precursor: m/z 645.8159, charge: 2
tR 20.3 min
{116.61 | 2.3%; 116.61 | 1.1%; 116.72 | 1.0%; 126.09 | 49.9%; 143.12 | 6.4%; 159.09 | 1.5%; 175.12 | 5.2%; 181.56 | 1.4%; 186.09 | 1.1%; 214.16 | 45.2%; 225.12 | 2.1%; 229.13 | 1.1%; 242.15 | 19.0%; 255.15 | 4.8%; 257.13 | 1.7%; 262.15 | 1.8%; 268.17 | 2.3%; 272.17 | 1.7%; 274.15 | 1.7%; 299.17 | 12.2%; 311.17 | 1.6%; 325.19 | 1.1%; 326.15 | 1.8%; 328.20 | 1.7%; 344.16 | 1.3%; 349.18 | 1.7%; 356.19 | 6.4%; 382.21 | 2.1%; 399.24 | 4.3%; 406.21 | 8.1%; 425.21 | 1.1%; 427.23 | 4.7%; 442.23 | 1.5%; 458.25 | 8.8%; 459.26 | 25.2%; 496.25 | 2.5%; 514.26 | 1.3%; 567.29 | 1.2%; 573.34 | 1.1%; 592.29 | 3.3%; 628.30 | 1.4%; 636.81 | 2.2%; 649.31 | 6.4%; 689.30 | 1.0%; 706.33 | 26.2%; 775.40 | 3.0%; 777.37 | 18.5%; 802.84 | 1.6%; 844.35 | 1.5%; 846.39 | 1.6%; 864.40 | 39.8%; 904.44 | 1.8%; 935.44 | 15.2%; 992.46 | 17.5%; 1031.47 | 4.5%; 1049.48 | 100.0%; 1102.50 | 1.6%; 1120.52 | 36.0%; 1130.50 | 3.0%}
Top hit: K(ac)AGGASAGGWGSSR
Assignment confidence: 99%
PTMs: acetylation on K1
Elemental formula: C53H83N19O19
Precursor error: +4.6 ppm
Share of listed intensity explained: 86%
Backbone bonds with an ion: 13 of 13
Protein: ATP-dependent RNA helicase DED1 (DED1, P06634)
Location: 558-571
Taxon: Saccharomyces cerevisiae
Precursor neutral mass: 1289.617 Da
Order not fixed by the main ion series: none
Peak labels:
- immonium K(ac)-NH3, 126.09
- a1, 143.12
- immonium W, 159.09
- y1, 175.12
- int AGG, 186.09
- a2, 214.16
- b2-NH3, 225.12
- b2, 242.15
- int AGGA, 257.13
- y2, 262.15
- b3, 299.17
- a4, 328.20
- y3, 349.18
- b4, 356.19
- a5, 399.24
- y4, 406.21
- b5, 427.23
- b6-H2O, 496.25
- b6, 514.26
- b7-H2O, 567.29
- y5, 592.29
- precursor-H2O^2, 636.81
- y6, 649.31
- y7-NH3, 689.30
- y7, 706.33
- y8, 777.37
- y9-H2O, 846.39
- y9, 864.40
- y10, 935.44
- y11, 992.46
- y12-H2O, 1031.47
- y12, 1049.48
- y13-H2O, 1102.50
- y13, 1120.52

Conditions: This one is from Saccharomyces cerevisiae. Conditions of this sample: material: cells; medium: medium lacking leucine and uracil. For digestion, trypsin was used. Recorded with HCD fragmentation (instrument: Orbitrap Eclipse).